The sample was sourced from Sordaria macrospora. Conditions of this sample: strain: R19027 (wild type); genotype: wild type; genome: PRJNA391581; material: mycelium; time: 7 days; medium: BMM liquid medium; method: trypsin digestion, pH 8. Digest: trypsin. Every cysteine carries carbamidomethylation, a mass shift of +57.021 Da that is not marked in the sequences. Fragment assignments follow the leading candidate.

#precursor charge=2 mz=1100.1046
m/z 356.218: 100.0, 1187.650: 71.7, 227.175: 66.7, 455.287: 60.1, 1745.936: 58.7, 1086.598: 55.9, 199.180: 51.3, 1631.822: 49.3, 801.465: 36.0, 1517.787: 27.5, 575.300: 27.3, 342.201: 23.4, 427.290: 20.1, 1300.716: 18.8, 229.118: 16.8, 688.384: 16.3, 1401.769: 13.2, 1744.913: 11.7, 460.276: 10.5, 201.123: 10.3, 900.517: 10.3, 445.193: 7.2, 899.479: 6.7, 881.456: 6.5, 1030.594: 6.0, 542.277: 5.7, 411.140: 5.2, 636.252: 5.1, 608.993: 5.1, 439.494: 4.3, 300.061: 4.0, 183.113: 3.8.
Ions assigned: 460.28 y(4); 575.30 y(5); 688.38 y(6); 801.47 y(7); 1086.60 y(10); 1187.65 y(11); 1300.72 y(12); 1401.77 y(13); 1631.82 y(15); 1744.91 y(16); 227.18 b(2); 356.22 b(3); 455.29 b(4); 899.48 b(8); 881.46 b(8)-H2O; 199.18 a(2); 427.29 a(4); 201.12 internal EV-CO; 229.12 internal EV; 342.20 internal IEV; 445.19 internal IDDT
Matches:
  IIEVIDDTLTGEVLLDEALK (confidence 0.99)
PTMs: none
Share of listed intensity explained: 83%
Cleavages seen: 12 of 19
Species: Sordaria macrospora
Order not fixed by the main ion series: G11-V13, E17-K20